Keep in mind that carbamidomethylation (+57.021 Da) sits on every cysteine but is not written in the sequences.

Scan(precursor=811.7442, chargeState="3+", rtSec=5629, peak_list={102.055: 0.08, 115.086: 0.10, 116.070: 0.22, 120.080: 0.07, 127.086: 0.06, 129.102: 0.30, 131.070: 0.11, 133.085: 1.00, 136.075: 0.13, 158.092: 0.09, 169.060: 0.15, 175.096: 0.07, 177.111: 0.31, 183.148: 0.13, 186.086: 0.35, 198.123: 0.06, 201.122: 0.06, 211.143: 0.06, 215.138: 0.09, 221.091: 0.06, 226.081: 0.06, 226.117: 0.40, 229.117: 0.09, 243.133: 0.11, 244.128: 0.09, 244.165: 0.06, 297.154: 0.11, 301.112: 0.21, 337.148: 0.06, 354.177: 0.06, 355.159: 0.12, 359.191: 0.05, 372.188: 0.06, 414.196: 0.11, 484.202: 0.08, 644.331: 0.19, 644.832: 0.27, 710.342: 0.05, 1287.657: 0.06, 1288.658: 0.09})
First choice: NADLPQAPQEEAVELEVIQDKP (0.90)
Chemical formula: C105H169N27O39; Matched intensity: 32%; Cleavages seen: 8 of 21; From protein: Bm9546 (Bm9546, A0A7I4KSH1); Position in protein: 179-200; Measured neutral mass: 2432.211 Da
Annotated peaks: 186.086 b2, 116.070 y1, 301.112 b3, 169.060 b2-NH3, 355.159 internal PQE, 414.196 b4, 297.154 internal PQA, 158.092 a2, 244.128 y4(2+), 484.202 internal PQEE, 102.055 E immonium, 337.148 internal PQE-H2O, 372.188 internal QDK, 244.165 y2, 359.191 y3, 710.342 b7

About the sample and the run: Sample origin: Brugia malayi. Conditions of this sample: material: microfilariae; time: microfilariae; treatment: PNGase F deglycosylation in 18O water; extract: total tryptic peptides (no enrichment). Enzymatic digestion was performed using trypsin. Fragmentation was carried out by HCD, with Q Exactive as the instrument.